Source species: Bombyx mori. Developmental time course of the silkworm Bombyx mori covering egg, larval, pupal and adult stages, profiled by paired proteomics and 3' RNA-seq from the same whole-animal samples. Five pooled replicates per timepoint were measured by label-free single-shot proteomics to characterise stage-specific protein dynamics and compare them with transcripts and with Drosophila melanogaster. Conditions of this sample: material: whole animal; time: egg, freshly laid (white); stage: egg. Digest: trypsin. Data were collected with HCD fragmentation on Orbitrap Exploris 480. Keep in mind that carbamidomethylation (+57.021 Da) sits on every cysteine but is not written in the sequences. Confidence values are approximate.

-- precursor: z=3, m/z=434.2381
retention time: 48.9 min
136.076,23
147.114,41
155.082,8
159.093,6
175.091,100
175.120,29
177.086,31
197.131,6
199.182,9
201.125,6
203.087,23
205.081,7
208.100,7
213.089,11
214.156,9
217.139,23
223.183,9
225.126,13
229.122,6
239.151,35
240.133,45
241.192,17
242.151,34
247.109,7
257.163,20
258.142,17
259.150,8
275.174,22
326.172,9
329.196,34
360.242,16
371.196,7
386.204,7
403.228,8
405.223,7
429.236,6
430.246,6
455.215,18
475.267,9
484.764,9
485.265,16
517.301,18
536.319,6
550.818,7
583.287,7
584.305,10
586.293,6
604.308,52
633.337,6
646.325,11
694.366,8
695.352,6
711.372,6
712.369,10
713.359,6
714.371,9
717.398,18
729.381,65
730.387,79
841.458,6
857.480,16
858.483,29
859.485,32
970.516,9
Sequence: AMLQKPDLEQK
Probability correct: 0.99
Other contenders: none in contention
Formula: C56H97N15O18S; Bonds covered: 6 of 10; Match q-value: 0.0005
Fragment ions: y1+ 147.114; a2+ 175.091; b2+ 203.087; y2-H2O+ 257.163; y4++ 259.150; y2+ 275.174; internal PDL 326.172; internal LEQ 371.196; y3-H2O+ 386.204; internal PDLE 455.215; y8-NH3++ 484.764; y4+ 517.301; y6-H2O+ 711.372; y6+ 729.381; y7+ 857.480